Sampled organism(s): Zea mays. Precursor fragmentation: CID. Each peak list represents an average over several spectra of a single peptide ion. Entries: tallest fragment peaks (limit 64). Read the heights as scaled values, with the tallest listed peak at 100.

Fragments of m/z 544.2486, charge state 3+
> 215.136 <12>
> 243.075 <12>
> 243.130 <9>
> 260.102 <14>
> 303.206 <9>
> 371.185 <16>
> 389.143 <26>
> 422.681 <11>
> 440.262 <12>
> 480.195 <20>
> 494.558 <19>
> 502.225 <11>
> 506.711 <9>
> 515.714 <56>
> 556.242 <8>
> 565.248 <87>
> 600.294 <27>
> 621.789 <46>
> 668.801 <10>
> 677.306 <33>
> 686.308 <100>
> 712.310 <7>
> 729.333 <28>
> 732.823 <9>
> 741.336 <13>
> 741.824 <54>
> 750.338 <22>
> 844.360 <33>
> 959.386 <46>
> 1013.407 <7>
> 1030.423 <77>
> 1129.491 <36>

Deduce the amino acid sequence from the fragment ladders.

The uncharged mass of the precursor at m/z 544.2486 (3+) is 1629.724 Da.

y-ion ladder, read starting at the C-terminus, from H2O plus a proton (19.018):
y2 303.206: +284.188 = a gap (could be K + R, in either order)
y3 440.262: +137.056 = H
y? 600.294: +160.032 = a gap (could be C + G, in either order)
y? 729.333: +129.039 = E
y? 844.360: +115.027 = D
y? 959.386: +115.026 = D
y? 1030.423: +71.037 = A
y? 1129.491: +99.068 = V
The last y ion falls 501.24 short of MH+, which corresponds to a gap, not read here

b ions, from the N-terminus, starting at a proton (1.007):
b2 260.102: +259.095 = a gap (could be C + R, or M + Q, in either order)
b3 389.143: +129.041 = E
b4 502.225: +113.082 = L/I

From these steps alone: [259.095]ELVADDE[160.032]H[284.188]. L stands for leucine or isoleucine, which have the same mass.

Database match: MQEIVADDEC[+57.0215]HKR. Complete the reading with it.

259.095 Da is MQ, whose residues add up to 259.099.
160.032 Da is C[+57.0215], whose residues add up to 160.031.
284.188 Da is KR, whose residues add up to 284.196.
Its calculated mass is 1629.724 Da, and the precursor gives 1629.724.

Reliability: high
Peak assignments:
m/z 303.206: y2
m/z 440.262: y3
m/z 600.294: y4
m/z 729.333: y5
m/z 844.360: y6
m/z 422.681: y6^2
m/z 959.386: y7
m/z 480.195: y7^2
m/z 1030.423: y8
m/z 515.714: y8^2
m/z 1129.491: y9
m/z 565.248: y9^2
m/z 621.789: y10^2
m/z 686.308: y11^2
m/z 750.338: y12^2
m/z 260.102: b2
m/z 389.143: b3
m/z 502.225: b4
m/z 712.310: y5-NH3
m/z 506.711: y8-H2O^2
m/z 556.242: y9-H2O^2
m/z 677.306: y11-H2O^2
m/z 741.336: y12-H2O^2
m/z 741.824: y12-NH3^2
m/z 243.075: b2-NH3
m/z 1013.407: b9-H2O
m/z 215.136: int EI-CO
m/z 243.130: int EI
m/z 371.185: int QEI